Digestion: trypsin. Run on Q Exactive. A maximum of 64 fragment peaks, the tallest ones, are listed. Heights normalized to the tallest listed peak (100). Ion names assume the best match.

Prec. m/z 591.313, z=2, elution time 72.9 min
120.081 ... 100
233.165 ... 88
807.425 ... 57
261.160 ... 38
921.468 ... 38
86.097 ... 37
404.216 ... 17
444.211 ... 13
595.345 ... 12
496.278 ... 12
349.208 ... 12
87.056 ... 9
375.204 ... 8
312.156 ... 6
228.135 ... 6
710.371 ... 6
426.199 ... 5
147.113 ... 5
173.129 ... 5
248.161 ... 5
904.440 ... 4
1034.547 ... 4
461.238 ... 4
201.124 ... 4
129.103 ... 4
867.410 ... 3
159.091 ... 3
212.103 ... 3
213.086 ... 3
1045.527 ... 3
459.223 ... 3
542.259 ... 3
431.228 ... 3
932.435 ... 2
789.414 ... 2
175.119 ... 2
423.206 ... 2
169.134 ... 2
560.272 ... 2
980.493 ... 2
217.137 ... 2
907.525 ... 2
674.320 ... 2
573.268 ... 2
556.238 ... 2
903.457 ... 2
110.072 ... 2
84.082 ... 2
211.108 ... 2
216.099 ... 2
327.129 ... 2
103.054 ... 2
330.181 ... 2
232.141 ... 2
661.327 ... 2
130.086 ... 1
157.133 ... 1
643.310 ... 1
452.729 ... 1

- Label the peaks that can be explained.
  147.113: y_1
248.161: y_2
349.208: y_3
496.278: y_4
595.345: y_5
710.371: y_6
807.425: y_7
404.216: y_7^2+
921.468: y_8
461.238: y_8^2+
1034.547: y_9
261.160: b_2
375.204: b_3
129.103: y_1-H2O
130.086: y_1-NH3
789.414: y_7-H2O
903.457: y_8-H2O
904.440: y_8-NH3
452.729: y_8-NH3^2+
233.165: a_2
212.103: int. NP
213.086: int. PD
228.135: int. LN
312.156: int. PDV
327.129: int. NPD
426.199: int. NPDV
459.223: int. PDVF
560.272: int. PDVFT
84.082: imm. K-NH3
86.097: imm. L/I
87.056: imm. N
120.081: imm. F

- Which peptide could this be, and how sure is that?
  FLNPDVFTTK
Certainty: 99%